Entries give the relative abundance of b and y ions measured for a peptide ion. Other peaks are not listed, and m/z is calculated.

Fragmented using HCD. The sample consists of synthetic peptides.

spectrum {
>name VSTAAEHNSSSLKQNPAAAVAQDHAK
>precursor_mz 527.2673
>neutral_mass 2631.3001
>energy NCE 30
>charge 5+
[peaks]
147.113;4.0 y1|178.108;0.4 y3++|187.108;20.3 b2|200.103;0.9 y5+++|218.150;5.0 y2|335.169;12.0 y6++|355.209;15.5 y3|360.193;2.4 y11+++|384.704;14.6 y7++|420.222;9.5 y8++
430.230;0.5 b5|455.741;5.2 y9++|470.236;15.5 y4|480.907;0.6 b14+++|491.259;1.1 y10++|518.922;6.3 b15+++|539.786;11.0 y11++|551.273;2.9 b16+++|596.807;1.1 y12++|598.294;27.8 y5
669.331;100.0 y6|692.019;2.8 y20+++|724.884;2.8 y14++|758.712;5.4 y22+++|768.400;36.0 y7|777.879;11.1 b15++|782.391;8.5 y23+++|826.405;3.5 b16++|839.437;34.7 y8|861.924;2.4 b17++
868.458;1.1 y17++|897.442;3.6 b18++|910.474;40.4 y9|911.974;1.2 y18++|932.961;2.2 b19++|981.511;3.9 y10|982.495;2.1 b20++|1078.564;4.4 y11|1192.607;1.0 y12
}

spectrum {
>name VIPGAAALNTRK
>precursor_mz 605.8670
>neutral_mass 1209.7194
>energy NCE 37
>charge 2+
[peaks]
147.113;16.2 y1|213.160;11.4 b2|303.214;1.4 y2|351.716;1.4 y6++|387.235;6.7 y7++|404.262;4.4 y3|422.754;7.8 y8++|451.264;14.0 y9++|499.791;100.0 y10++|518.305;21.5 y4
556.333;2.5 y11++|631.389;31.5 y5|702.426;42.8 y6|773.463;44.0 y7|844.500;23.4 y8|901.521;69.6 y9|998.574;69.0 y10
}

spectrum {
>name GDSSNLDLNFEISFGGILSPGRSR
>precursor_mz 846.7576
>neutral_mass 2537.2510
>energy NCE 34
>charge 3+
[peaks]
173.056;9.1 b2|175.119;9.1 y1|260.088;8.0 b3|262.151;3.2 y2|286.667;1.9 y5++|330.183;4.8 y6++|347.120;1.8 b4|386.725;1.6 y7++|461.163;2.4 b5|471.778;1.8 y9++
500.288;5.2 y10++|572.326;6.8 y5|573.823;5.7 y11++|574.247;4.2 b6|617.339;18.9 y12++|659.358;4.5 y6|673.881;27.0 y13++|689.274;1.6 b7|738.402;19.1 y14++|772.442;4.1 y7
802.358;1.5 b8|811.936;34.7 y15++|868.958;57.1 y16++|925.500;81.0 y17++|983.013;100.0 y18++|999.569;4.5 y10|1039.555;33.9 y19++|1096.577;22.0 y20++|1140.093;9.4 y21++|1146.638;2.8 y11
1183.609;4.5 y22++|1233.670;4.4 y12|1346.754;1.9 y13
}

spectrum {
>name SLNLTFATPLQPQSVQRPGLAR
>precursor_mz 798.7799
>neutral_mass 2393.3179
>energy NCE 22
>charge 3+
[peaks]
175.119;0.8 y1|201.123;6.6 b2|315.166;30.8 b3|428.250;20.4 b4|529.298;20.4 b5|604.847;7.9 y11++|668.876;2.4 y12++|676.366;7.1 b6|725.418;1.5 y13++|747.404;8.4 b7
773.944;99.4 y14++|824.468;75.3 y15++|848.451;8.2 b8|859.987;99.2 y16++|933.521;100.0 y17++|984.045;95.3 y18++|1040.587;15.5 y19++|1097.608;10.9 y20++|1186.647;0.7 b11
}

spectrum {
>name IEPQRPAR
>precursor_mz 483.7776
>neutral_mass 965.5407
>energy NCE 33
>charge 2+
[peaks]
175.119;22.7 y1|243.134;11.2 b2|343.209;7.7 y3|362.714;100.0 y6++|427.236;8.9 y7++|468.245;7.3 b4|624.346;4.7 b5|724.421;12.1 y6|792.436;5.6 b7
}

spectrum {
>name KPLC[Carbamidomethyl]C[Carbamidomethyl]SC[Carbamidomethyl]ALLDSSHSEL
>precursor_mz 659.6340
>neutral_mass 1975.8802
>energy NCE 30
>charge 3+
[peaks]
132.102;20.6 y1|226.155;4.1 b2|330.153;1.6 y6++|330.154;1.6 b5++|339.239;8.3 b3|373.670;2.0 b6++|444.209;14.2 y8++|453.685;8.3 b7++|485.235;23.8 y4|489.204;20.1 b8++
499.270;7.0 b4|500.751;3.1 y9++|545.746;9.3 b9++|572.267;13.7 y5|602.288;2.6 b10++|746.332;8.2 b6|774.326;100.0 y7|858.879;3.6 b15++|887.411;78.5 y8|906.363;15.1 b7
923.400;8.8 b16++|977.400;80.7 b8|1000.495;18.1 y9|1071.532;7.4 y10|1090.484;48.3 b9
}

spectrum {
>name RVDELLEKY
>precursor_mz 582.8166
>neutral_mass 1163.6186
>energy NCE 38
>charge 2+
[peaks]
182.081;9.9 y1|250.627;0.5 b4++|256.177;3.9 b2|307.169;0.3 b5++|310.176;40.4 y2|363.711;0.3 b6++|371.204;47.5 b3|439.219;4.2 y3|455.232;3.4 y7++|492.280;1.2 b8++
500.246;76.3 b4|552.303;1.4 y4|613.330;100.0 b5|665.387;0.9 y5|726.414;82.0 b6|794.429;1.5 y6|855.457;89.7 b7|983.552;7.5 b8
}

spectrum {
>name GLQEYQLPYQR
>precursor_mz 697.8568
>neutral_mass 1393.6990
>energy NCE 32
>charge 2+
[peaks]
171.113;12.2 b2|175.119;9.4 y1|299.171;14.9 b3|303.178;3.7 y2|338.692;0.2 y5++|428.214;9.2 b4|466.241;4.0 y3|563.294;100.0 y4|591.277;4.4 b5|612.804;0.3 y9++
669.346;1.0 y10++|676.378;35.9 y5|719.336;1.9 b6|804.436;34.5 y6|832.420;2.5 b7|967.500;40.2 y7|1092.536;0.2 b9|1096.542;33.1 y8|1224.601;5.3 y9
}

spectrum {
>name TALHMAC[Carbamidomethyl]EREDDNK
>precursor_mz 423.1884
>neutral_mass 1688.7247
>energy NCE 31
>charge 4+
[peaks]
147.113;29.3 y1|173.092;18.2 b2|212.121;3.3 b4++|261.156;80.3 y2|286.176;1.0 b3|376.183;10.3 y3|388.680;3.1 y6++|423.235;18.1 b4|468.859;100.0 y11+++|491.210;3.6 y4
506.554;24.9 y12+++|530.233;27.8 y13+++|568.735;35.9 y9++|620.252;3.3 y5|634.256;74.2 y10++|702.785;30.7 y11++|715.295;3.2 b12++|759.327;2.6 y12++|776.353;1.1 y6|905.396;1.0 y7
1065.427;2.7 y8|1136.464;5.0 y9|1267.504;2.0 y10
}